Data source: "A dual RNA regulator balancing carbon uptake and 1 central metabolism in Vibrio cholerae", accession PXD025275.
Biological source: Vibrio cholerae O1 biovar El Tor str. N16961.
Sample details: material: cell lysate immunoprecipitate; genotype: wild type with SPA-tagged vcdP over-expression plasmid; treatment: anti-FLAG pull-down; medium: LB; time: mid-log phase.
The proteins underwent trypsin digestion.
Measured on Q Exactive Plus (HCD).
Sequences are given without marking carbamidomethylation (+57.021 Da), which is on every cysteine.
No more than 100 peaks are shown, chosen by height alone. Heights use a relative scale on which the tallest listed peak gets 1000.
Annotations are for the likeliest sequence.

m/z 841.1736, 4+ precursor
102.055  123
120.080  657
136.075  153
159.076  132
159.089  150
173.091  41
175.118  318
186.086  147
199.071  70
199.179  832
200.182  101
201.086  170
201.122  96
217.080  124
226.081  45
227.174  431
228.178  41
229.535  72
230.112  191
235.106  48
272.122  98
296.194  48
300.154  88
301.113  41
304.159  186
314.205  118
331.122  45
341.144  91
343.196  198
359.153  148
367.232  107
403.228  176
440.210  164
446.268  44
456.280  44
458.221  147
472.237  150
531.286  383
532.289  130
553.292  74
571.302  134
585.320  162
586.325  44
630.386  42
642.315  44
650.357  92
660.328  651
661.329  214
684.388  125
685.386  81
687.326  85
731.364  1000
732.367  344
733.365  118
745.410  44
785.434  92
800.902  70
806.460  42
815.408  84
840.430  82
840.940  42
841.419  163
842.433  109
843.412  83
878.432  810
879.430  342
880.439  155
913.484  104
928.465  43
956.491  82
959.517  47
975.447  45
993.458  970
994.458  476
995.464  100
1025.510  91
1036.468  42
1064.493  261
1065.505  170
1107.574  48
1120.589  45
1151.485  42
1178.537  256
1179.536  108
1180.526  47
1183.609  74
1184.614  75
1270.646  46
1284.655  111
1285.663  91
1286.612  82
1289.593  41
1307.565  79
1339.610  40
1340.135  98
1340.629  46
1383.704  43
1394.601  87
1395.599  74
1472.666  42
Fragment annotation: 102.055 (immonium E), 120.080 (immonium F), 136.075 (immonium Y), 159.076 (int(SA)), 173.091 (int(AE-CO)), 175.118 (y1), 186.086 (int(NA)), 199.071 (int(SE-H2O)), 199.179 (a2), 200.182 (a2 isotope), 201.086 (int(AE)), 201.122 (int(IS)), 217.080 (int(SE)), 227.174 (b2), 228.178 (b2 isotope), 230.112 (int(SAA)), 272.122 (int(AAE)), 296.194 (b3-H2O), 300.154 (int(AEV)), 301.113 (int(NAD)), 304.159 (y2), 314.205 (b3), 331.122 (int(SEN)), 343.196 (int(ISAA)), 359.153 (int(SAAE)), 367.232 (b4-H2O), 403.228 (y3), 456.280 (b5), 531.286 (y4), 532.289 (y4 isotope), 585.320 (b6), 586.325 (b6 isotope), 642.315 (y5-H2O), 660.328 (y5), 661.329 (y5 isotope), 684.388 (b7), 685.386 (b7 isotope), 731.364 (y6), 732.367 (y6 isotope), 733.365 (y6 2nd isotope), 785.434 (b8), 878.432 (y7), 879.430 (y7 isotope), 880.439 (y7 2nd isotope), 975.447 (y8-H2O), 993.458 (y8), 994.458 (y8 isotope), 995.464 (y8 2nd isotope), 1064.493 (y9), 1065.505 (y9 isotope), 1178.537 (y10), 1179.536 (y10 isotope), 1394.601 (y12), 1395.599 (y12 isotope)
Interpretation: IISAAEVTGAVAIHPGYGFLSENADFAEQVER
Est. probability: 99%
Monoisotopic mass: 3360.6626 Da
Share of listed intensity explained: 78%
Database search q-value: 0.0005
Protein: Biotin carboxylase (VC_0295, Q9KV62)
Protein's organism: Vibrio cholerae
Observed mass: 3360.665 Da